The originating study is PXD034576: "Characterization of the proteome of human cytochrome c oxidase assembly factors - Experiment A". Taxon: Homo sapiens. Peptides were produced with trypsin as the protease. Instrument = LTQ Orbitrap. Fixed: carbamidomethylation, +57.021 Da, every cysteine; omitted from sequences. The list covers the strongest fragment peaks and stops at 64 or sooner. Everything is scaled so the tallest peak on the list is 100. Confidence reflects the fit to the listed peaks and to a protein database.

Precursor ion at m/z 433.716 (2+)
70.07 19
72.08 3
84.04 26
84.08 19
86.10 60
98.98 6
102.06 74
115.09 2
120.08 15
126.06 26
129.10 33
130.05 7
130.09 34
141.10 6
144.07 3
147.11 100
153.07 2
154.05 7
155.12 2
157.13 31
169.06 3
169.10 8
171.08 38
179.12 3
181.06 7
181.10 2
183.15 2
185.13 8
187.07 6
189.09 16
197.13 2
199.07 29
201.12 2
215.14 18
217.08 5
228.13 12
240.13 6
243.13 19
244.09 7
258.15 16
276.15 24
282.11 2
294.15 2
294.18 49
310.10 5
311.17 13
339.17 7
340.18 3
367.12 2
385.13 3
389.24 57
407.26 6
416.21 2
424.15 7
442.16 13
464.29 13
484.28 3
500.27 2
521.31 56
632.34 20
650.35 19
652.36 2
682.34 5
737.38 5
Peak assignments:
147.11  y1
294.18  y2
407.26  y3
464.29  y4
521.31  y5
650.35  y6
737.38  y7
217.08  b2
129.10  y1-H2O
130.09  y1-NH3
632.34  y6-H2O
199.07  b2-H2O
385.13  b4-H2O
442.16  b5-H2O
102.06  a1
189.09  a2
169.06  EG-H2O internal
187.07  EG internal
228.13  GGL internal
244.09  EGG internal
84.04  imm(E-H2O)
84.08  imm(K-NH3)
86.10  imm(L/I)
120.08  imm(F)
ID: ESEGGLFK
Certainty: very high, 99%
Formula: C38H59N9O14; Calculated mass: 865.4181 Da; Explained intensity: 62%; Backbone bonds with an ion: 7 of 7; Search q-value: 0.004